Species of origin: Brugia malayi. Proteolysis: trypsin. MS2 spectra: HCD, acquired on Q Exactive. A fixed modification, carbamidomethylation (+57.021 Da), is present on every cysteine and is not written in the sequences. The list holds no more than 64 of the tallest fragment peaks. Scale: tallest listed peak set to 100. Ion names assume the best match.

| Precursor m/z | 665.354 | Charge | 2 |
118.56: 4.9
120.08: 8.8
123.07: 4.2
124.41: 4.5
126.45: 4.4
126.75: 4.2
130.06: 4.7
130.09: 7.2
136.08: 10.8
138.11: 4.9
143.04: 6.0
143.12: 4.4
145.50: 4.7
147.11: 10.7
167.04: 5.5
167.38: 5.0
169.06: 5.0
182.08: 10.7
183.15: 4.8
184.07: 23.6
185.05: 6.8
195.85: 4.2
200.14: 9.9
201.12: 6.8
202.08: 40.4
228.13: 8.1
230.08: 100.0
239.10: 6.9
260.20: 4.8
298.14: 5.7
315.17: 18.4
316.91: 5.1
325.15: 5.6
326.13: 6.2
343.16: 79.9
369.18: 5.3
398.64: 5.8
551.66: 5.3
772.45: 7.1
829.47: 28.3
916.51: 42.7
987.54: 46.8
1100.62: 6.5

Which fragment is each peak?
147.11 = y1+, 260.20 = y2+, 772.45 = y7+, 829.47 = y8+, 916.51 = y9+, 987.54 = y10+, 1100.62 = y11+, 230.08 = b2+, 343.16 = b3+, 130.09 = y1-NH3+, 325.15 = b3-H2O+, 326.13 = b3-NH3+, 202.08 = a2+, 315.17 = a3+, 200.14 = int NL-CO, 228.13 = int NL

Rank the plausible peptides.
1. NDIASGGLDNLIK | 99%